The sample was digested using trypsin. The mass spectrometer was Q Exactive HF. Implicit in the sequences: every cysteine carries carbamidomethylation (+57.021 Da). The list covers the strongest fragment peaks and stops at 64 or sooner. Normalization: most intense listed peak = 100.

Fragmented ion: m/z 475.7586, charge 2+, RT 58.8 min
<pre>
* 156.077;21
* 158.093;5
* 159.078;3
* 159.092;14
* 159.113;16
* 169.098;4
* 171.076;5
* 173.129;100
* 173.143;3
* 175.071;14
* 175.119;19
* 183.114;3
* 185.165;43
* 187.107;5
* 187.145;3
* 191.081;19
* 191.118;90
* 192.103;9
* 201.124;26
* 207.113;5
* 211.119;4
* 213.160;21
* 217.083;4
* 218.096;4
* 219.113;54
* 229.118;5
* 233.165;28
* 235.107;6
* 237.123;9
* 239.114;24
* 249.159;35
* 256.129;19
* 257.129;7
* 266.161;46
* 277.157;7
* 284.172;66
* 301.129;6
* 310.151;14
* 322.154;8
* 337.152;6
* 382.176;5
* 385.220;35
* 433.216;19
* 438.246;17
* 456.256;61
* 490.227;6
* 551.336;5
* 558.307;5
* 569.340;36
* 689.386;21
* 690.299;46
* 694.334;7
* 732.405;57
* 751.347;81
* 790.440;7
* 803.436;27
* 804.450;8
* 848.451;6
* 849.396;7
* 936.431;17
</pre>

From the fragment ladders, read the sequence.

Precursor (2+) at m/z 475.7586: neutral mass 949.503 Da.

The y-ion series, read from the C-terminus, with a start of 19.018 (water plus a proton):
y2 284.172: +265.154 = a gap that may be H + K (this step gives no order)
y3 385.220: +101.048 = T
y4 456.256: +71.036 = A
y5 569.340: +113.084 = L/I
y6 732.405: +163.065 = Y
y7 803.436: +71.031 = A
Intact peptide (MH+) less the final y ion: 147.07 = F

b ladder as read from the N-terminus, with a proton (1.007) as the base:
b2 219.113: +218.106 = a gap that may be A + F (this step gives no order)
b3 382.176: +163.063 = Y

Combined: FAYLAT(265.154 Da). These steps give only the mass of each gap. Leu and Ile weigh the same, so both are written L.

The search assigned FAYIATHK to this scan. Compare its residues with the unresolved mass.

The gap of 265.154 is HK, calculated 265.154.
Peptide mass: 949.502 Da (calculated).

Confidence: almost certain
Interpreted peaks: 191.118 = a2; 219.113 = b2; 266.161 = y2-H2O; 284.172 = y2; 310.151 = internal-ATH; 382.176 = b3; 385.220 = y3; 438.246 = y4-H2O; 456.256 = y4; 569.340 = y5; 732.405 = y6; 803.436 = y7